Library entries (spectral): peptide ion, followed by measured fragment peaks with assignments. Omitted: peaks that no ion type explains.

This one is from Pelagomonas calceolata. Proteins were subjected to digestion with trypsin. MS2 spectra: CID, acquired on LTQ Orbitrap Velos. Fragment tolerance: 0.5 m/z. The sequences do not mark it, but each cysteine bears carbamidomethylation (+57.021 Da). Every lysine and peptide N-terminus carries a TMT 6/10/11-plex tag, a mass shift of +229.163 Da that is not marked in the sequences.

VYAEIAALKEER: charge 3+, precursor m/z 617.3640
301.2 → 8 [a1]
304.1 → 44 [y2]
329.2 → 21 [b1]
488.0 → 14 [y6++]
492.3 → 12 [b2]
523.2 → 16 [y7++]
563.3 → 30 [b3]
580.2 → 71 [y8++]
664.4 → 9 [a4]
680.2 → 14 [y10++]
692.4 → 65 [b4]
693.5 → 30 [b4 M+1]
709.7 → 50 [b9++]
761.4 → 53 [y11++]
773.4 → 12 [y4-NH3]
774.0 → 100 [b10++]
805.5 → 20 [b5]
806.5 → 9 [b5 M+1]
838.5 → 55 [b11++]
876.5 → 16 [b6]
877.7 → 8 [b6 M+1]
1045.5 → 7 [y7]
ID confidence: confident

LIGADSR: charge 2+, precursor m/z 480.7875
158.0 → 3 [y1-NH3]
175.1 → 4 [y1]
245.1 → 6 [y2-NH3]
262.1 → 95 [y2]
343.2 → 7 [b1]
456.5 → 5 [b2]
513.4 → 2 [b3]
584.5 → 4 [b4]
585.5 → 2 [b4 M+1]
618.4 → 5 [y6]
619.3 → 2 [y6 M+1]
699.5 → 100 [b5]
700.4 → 30 [b5 M+1]
ID confidence: confident

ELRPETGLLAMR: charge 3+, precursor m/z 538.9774
175.2 → 13 [y1]
314.7 → 18 [b3++]
359.2 → 20 [b1]
360.4 → 6 [b1 M+1]
363.4 → 5 [b4++]
377.2 → 11 [y3]
427.8 → 18 [b5++]
472.3 → 13 [b2]
485.3 → 7 [y9-H2O++]
490.3 → 21 [y4]
491.2 → 6 [y4 M+1]
507.2 → 9 [b7++]
563.4 → 29 [b8++ or y10-H2O++]
586.4 → 4 [y5-NH3]
620.0 → 51 [b9++]
629.0 → 61 [y11++]
655.7 → 100 [b10++]
660.4 → 22 [y6]
661.5 → 7 [y6 M+1]
721.0 → 19 [b11++]
761.5 → 23 [y7]
762.5 → 11 [y7 M+1]
987.6 → 16 [y9]
988.6 → 9 [y9 M+1]
ID confidence: confident

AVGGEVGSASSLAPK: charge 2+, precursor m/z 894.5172
301.2 → 6 [b1]
376.2 → 24 [y1]
457.3 → 8 [b3]
473.3 → 100 [y2]
474.3 → 13 [y2 M+1]
514.2 → 6 [b4]
544.3 → 18 [y3]
545.3 → 4 [y3 M+1]
615.4 → 7 [a5]
643.3 → 36 [b5]
644.2 → 7 [b5 M+1]
657.4 → 9 [y4]
714.4 → 5 [a6]
742.4 → 19 [b6]
743.5 → 6 [b6 M+1]
744.5 → 10 [y5]
745.5 → 5 [y5 M+1]
799.4 → 14 [b7]
858.5 → 4 [a8]
939.5 → 4 [b9-H2O]
957.5 → 6 [b9]
958.5 → 5 [b9 M+1]
1044.6 → 9 [b10]
1045.6 → 7 [b10 M+1]
1046.7 → 22 [y9]
1047.6 → 7 [y9 M+1]
1113.6 → 10 [b11-H2O]
1131.6 → 5 [b11]
1145.7 → 9 [y10]
1146.6 → 5 [y10 M+1]
1216.7 → 4 [a12]
1226.7 → 13 [b12-H2O]
1227.9 → 3 [b12-H2O M+1]
1244.6 → 16 [b12]
1245.6 → 12 [b12 M+1]
1287.7 → 3 [a13]
1297.7 → 4 [b13-H2O]
1315.7 → 56 [b13]
1316.7 → 26 [b13 M+1]
1331.7 → 5 [y12]
1388.8 → 16 [y13]
1389.8 → 4 [y13 M+1]
ID confidence: confident

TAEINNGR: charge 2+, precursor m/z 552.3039
175.1 → 22 [y1]
232.1 → 9 [y2]
287.2 → 13 [y5++]
303.2 → 20 [a1]
329.2 → 17 [y3-NH3]
331.2 → 49 [b1]
402.3 → 65 [b2]
403.3 → 9 [b2 M+1]
443.2 → 19 [y4-NH3]
460.2 → 15 [y4]
503.3 → 81 [a3]
573.3 → 100 [y5]
574.3 → 25 [y5 M+1]
644.4 → 62 [b4]
645.3 → 17 [b4 M+1]
702.5 → 26 [y6]
758.5 → 47 [b5]
759.4 → 20 [b5 M+1]
773.4 → 58 [y7]
774.4 → 20 [y7 M+1]
872.4 → 19 [b6]
873.5 → 13 [b6 M+1]
911.5 → 13 [b7-H2O]
912.5 → 16 [b7-NH3]
929.5 → 36 [b7]
930.5 → 19 [b7 M+1]
ID confidence: confident